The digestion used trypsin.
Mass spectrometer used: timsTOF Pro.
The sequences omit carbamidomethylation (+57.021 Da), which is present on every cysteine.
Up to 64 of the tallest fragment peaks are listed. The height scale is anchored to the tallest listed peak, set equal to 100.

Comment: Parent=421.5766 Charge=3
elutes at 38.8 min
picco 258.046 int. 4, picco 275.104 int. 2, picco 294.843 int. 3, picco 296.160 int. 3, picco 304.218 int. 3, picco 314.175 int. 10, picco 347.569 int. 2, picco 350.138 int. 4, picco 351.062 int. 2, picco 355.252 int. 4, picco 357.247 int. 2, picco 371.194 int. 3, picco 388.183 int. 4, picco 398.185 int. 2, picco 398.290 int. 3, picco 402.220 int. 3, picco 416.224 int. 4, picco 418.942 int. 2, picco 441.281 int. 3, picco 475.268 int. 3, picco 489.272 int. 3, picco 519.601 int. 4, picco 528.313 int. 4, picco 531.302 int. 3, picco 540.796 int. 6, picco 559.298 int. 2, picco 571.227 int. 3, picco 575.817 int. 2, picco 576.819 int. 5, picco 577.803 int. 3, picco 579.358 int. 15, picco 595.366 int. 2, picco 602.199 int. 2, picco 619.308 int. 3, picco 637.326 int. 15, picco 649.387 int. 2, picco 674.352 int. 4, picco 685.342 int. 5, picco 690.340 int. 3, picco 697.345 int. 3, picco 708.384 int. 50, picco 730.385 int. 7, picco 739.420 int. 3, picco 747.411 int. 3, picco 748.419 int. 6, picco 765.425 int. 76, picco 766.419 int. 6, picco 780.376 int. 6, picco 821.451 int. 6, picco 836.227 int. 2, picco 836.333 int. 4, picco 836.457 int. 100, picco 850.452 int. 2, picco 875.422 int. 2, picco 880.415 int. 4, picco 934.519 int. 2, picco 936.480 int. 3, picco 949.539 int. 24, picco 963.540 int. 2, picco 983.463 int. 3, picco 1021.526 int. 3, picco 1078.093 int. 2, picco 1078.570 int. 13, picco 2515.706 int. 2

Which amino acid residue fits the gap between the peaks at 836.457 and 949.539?
Observed difference: 113.082. Matching residue: leucine or isoleucine (L/I). Residue mass: 113.084.

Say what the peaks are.
579.358: y4; 765.425: y6; 836.457: y7; 949.539: y8; 475.268: y8++; 1078.570: y9; 314.175: b3; 747.411: y6-H2O; 296.160: b3-H2O

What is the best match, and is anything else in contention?
LAEIAGEYLRK
Conf.: very high

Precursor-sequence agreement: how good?
Expected m/z 421.5750; deviation +3.9 ppm.

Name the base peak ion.
The annotation at m/z 836.457 is y7, which stands for the last 7 residues (AGEYLRK), charge 1+.

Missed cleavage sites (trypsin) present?
No cut occurred after R10, so the count is 1.

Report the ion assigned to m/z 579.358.
Identity of m/z 579.358: y4 - the last 4 residues (YLRK), charge 1+.